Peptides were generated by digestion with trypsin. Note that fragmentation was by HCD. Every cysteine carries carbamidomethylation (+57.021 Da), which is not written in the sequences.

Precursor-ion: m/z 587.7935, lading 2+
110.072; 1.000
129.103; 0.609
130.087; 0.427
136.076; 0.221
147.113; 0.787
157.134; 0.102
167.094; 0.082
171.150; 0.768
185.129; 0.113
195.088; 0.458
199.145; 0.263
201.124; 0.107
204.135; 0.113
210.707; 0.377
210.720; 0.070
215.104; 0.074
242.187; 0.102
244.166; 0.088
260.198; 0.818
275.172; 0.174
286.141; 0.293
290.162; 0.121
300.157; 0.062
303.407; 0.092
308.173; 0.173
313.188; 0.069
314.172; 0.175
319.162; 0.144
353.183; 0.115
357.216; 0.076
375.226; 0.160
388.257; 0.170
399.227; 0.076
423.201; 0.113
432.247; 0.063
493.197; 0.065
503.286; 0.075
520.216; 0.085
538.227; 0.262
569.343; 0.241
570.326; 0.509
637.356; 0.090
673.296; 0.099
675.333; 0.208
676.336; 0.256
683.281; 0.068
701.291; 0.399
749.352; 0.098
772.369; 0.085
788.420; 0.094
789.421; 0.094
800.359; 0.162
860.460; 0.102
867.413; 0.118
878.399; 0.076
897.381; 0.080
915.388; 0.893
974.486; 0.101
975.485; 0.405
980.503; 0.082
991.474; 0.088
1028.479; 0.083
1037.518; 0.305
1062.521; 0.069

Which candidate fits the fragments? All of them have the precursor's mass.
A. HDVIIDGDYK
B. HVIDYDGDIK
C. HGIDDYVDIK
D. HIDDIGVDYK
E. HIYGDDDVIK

The answer is C.

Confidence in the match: confident, 99%
Marked peaks: y1 (147.113) | y2 (260.198) | y3 (375.226) | y5 (637.356) | y7 (867.413) | y8 (980.503) | y9 (1037.518) | b2 (195.088) | b3 (308.173) | b4 (423.201) | b5 (538.227) | b6 (701.291) | b7 (800.359) | b8 (915.388) | b9 (1028.479) | y1-H2O (129.103) | y1-NH3 (130.087) | y2-H2O (242.187) | y3-H2O (357.216) | b3-H2O (290.162) | b5-H2O (520.216) | b6-H2O (683.281) | b8-H2O (897.381) | a2 (167.094) | a6 (673.296) | a7 (772.369) | internal-VD (215.104) | internal-GID (286.141) | internal-DDYV (493.197) | immonium H (110.072) | immonium Y (136.076)